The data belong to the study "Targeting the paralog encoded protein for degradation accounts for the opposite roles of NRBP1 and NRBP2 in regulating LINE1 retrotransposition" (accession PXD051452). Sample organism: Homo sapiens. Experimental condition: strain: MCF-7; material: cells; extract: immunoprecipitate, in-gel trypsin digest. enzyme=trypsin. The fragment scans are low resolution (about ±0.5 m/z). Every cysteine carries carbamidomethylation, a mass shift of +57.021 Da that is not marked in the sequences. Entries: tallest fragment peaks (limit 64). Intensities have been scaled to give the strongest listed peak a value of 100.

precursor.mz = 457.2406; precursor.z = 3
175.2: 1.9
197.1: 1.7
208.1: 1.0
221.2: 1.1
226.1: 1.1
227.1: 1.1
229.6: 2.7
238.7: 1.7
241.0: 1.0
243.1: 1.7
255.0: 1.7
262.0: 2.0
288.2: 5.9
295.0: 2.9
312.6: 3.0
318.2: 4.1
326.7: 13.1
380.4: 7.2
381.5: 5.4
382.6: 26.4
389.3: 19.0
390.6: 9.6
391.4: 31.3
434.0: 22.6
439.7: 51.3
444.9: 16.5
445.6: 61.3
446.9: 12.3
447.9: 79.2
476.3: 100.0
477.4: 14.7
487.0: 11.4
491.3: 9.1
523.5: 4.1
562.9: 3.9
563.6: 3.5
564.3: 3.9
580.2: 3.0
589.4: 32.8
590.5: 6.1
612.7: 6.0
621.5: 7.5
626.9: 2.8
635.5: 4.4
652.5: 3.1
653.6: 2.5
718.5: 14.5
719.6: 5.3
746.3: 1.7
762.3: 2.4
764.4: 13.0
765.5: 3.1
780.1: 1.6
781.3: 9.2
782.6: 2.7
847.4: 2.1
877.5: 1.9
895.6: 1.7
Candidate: KNHE[+14.0157]EEISTLR, probability 80% / KNHEE[+14.0157]EISTLR, probability 5%
The doubt is over which residue is modified.
Source protein: Keratin, type I cytoskeletal 19 (KRT19, P08727)
Residues: 216-226
Protein's organism: Homo sapiens
Precursor neutral mass: 1368.700 Da
Assignments (best match):
| m/z | ion |
|---|---|
| 288.2 | y2 |
| 389.3 | y3 |
| 476.3 | y4 |
| 589.4 | y5 |
| 718.5 | y6 |
| 847.4 | y7 |
| 564.3 | y9²⁺ |
| 621.5 | y10²⁺ |
| 652.5 | b5 |
| 326.7 | b5²⁺ |
| 781.3 | b6 |
| 391.4 | b6²⁺ |
| 447.9 | b7²⁺ |
| 491.3 | b8²⁺ |
| 487.0 | y8-H2O²⁺ |
| 764.4 | b6-NH3 |
| 382.6 | b6-H2O²⁺ or b6-NH3²⁺ |
| 477.4 | y4 isotope |
| 590.5 | y5 isotope |
| 719.6 | y6 isotope |
| 765.5 | b6-NH3 isotope |